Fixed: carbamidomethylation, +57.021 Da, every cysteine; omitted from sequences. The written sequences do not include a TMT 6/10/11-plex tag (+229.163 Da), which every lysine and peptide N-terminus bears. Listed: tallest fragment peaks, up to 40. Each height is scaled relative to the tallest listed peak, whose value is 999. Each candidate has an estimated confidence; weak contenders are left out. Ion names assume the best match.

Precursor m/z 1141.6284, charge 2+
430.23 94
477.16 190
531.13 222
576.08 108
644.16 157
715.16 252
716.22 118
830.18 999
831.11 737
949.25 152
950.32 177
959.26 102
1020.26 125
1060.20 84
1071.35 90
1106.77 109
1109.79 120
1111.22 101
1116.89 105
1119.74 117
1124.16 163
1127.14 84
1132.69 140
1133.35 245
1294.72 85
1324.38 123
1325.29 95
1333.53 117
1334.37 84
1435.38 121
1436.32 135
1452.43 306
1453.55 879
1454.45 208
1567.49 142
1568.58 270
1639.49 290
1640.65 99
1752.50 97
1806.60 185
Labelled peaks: 477.16 [y2 +TK] | 576.08 [y3 +V] | 949.25 [y6 +PLY] | 1324.38 [y9 +TNC] | 1452.43 [y10 +Q] | 1567.49 [y11 +N(+0.98)] | 430.23 [b2 +SI] | 531.13 [b3 +T] | 644.16 [b4 +I] | 715.16 [b5 +A] | 830.18 [b6 +N(+0.98)] | 1333.53 [b10] | 1435.38 [y10-NH3] | 1132.69 [precursor-H2O²⁺] | 716.22 [b5 iso1] | 1325.29 [y9 iso1] | 1334.37 [b10 iso1] | 1436.32 [y10-NH3 iso1]
Interpretation: SITIAN(+0.98)QTNCPLYVTK
Certainty: 90%
Close rivals: SITIANQTN(+0.98)CPLYVTK, 5%
Mods: deamidation on N6
Monoisotopic mass: 2281.2394 Da
Mass error: +1.3 ppm
Intensity explained: 44%
Backbone bonds with an ion: 9 of 15
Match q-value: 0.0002
Source protein: Dihydropyrimidinase-related protein 2 (Dpysl2, O08553)
Position in protein: 239-254
Stretches of unproven order: S1-I2, T8-C10, P11-Y13, T15-K16

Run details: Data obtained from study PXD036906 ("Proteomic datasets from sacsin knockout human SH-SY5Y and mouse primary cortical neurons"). Material from Mus musculus was analysed. The sample was digested using trypsin. These are CID spectra. MS2 resolution: low (0.5 m/z tolerance).